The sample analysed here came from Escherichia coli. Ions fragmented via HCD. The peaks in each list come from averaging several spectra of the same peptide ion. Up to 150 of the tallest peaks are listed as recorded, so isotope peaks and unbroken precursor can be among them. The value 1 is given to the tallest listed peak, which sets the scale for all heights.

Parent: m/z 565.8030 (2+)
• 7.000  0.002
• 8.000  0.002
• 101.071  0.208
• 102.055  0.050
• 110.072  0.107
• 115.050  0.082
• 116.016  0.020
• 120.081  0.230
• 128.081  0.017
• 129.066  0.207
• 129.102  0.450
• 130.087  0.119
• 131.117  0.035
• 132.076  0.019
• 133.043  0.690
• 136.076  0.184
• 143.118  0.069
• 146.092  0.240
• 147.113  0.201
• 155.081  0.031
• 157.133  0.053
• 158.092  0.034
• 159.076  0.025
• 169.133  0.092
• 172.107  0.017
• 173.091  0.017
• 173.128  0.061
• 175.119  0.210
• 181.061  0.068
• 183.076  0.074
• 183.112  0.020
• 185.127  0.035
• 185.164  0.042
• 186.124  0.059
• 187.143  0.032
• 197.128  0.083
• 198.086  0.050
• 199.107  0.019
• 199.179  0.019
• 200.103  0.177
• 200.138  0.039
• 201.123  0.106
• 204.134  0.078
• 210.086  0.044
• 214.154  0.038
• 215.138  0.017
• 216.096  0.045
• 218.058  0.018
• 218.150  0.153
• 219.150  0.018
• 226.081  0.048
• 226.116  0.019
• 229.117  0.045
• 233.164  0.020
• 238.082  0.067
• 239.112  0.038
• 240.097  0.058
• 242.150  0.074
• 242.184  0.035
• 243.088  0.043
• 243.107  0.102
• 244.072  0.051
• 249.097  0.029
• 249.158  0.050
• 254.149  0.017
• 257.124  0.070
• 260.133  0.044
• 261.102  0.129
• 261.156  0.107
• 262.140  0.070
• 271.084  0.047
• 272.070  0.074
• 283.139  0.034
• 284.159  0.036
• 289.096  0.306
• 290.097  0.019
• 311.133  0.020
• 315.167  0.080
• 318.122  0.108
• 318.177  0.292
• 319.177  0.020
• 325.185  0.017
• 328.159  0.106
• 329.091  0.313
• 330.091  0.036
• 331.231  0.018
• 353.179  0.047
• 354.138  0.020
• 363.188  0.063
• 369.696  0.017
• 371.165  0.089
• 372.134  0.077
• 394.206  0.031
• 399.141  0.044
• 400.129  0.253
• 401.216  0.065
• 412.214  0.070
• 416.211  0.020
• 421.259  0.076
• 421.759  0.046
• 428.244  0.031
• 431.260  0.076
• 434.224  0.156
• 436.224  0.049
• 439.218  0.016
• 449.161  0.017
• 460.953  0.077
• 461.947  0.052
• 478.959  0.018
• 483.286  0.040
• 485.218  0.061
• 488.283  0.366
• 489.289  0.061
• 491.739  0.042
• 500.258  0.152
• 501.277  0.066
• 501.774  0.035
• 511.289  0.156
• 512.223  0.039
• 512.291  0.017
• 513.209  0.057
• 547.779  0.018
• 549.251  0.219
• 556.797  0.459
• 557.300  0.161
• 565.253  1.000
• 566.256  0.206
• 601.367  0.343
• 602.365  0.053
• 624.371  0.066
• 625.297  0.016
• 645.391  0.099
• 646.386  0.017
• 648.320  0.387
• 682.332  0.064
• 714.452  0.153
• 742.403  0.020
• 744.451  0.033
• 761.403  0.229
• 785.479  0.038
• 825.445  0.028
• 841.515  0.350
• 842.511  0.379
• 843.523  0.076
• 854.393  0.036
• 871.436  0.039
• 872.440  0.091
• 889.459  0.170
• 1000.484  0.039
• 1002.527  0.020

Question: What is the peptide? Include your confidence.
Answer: QC[Carbamidomethyl]GAILGIGGGK (0.99)

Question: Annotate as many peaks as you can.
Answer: 147.113 y1; 204.134 y2; 261.156 y3; 318.177 y4; 431.260 y5; 488.283 y6; 601.367 y7; 714.452 y8; 842.511 y10; 289.096 b2; 129.102 y1-H2O; 130.087 y1-NH3; 186.124 y2-H2O; 271.084 b2-H2O; 272.070 b2-NH3; 329.091 b3-NH3; 399.141 b4-H2O; 400.129 b4-NH3; 513.209 b5-NH3; 682.332 b7-H2O; 101.071 a1; 261.102 a2; 318.122 a3; 556.797 precursor-H2O++; 242.150 internal GAI; 133.043 immonium C(cam); 290.097 b2 13C; 319.177 y4 13C; 330.091 b3-NH3 13C; 489.289 y6 13C; 557.300 precursor-H2O++ 13C; 602.365 y7 13C; 843.523 y10 13C

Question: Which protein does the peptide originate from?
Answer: Glycerol dehydrogenase (gldA, P0A9S5), residues 84 to 95.

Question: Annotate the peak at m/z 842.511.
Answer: That peak, m/z 842.511, is y10: the last 10 residues (GAILGIGGGK), charge 1+.

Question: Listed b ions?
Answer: b2.

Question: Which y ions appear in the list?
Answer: y1, y2, y3, y4, y5, y6, y7, y8 and y10.